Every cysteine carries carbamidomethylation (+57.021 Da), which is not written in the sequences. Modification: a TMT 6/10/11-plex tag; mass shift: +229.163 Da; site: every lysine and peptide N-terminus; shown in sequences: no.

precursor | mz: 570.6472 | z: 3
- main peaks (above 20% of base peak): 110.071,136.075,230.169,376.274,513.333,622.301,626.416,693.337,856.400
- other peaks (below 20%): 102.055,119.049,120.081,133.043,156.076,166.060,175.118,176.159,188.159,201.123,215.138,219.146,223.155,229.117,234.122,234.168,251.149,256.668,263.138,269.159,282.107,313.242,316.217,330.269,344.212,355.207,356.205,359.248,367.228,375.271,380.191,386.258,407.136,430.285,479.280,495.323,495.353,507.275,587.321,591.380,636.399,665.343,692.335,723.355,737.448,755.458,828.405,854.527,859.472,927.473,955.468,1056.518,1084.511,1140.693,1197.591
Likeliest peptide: NYDAYVELHK [99%]
Mods: only the fixed ones; Calculated monoisotopic mass: 1708.9190 Da; Share of listed intensity explained: 91%; Bonds covered: 9 of 9; Protein's organism: Nematostella vectensis; Precursor neutral mass: 1708.920 Da; Order not shown by the fragments: none
Marked peaks:
  376.274 y1 +K
  513.333 y2 +H
  626.416 y3 +L
  755.458 y4 +E
  854.527 y5 +V
  344.212 b1 +N
  507.275 b2 +Y
  622.301 b3 +D
  693.337 b4 +A
  856.400 b5 +Y
  955.468 b6 +V
  1084.511 b7 +E
  1197.591 b8 +L
  359.248 y1-NH3
  495.323 y2-H2O
  737.448 y4-H2O
  316.217 a1
  479.280 a2
  665.343 a4
  828.405 a5
  927.473 a6
  1056.518 a7
  201.123 int. VE-CO
  223.155 int. LH-CO
  229.117 int. VE
  251.149 int. LH
  263.138 int. YV
  380.191 int. ELH
  102.055 Imm-E
  110.071 Imm-H
  136.075 Imm-Y
  230.169 cleaved tag

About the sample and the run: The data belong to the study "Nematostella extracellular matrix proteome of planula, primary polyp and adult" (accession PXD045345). Sample species: Nematostella vectensis. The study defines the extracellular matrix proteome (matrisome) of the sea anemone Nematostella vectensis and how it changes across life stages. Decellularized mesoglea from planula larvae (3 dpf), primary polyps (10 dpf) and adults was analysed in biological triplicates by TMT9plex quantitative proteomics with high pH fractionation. Proteolytic enzyme: trypsin. Analysis was carried out on Q Exactive.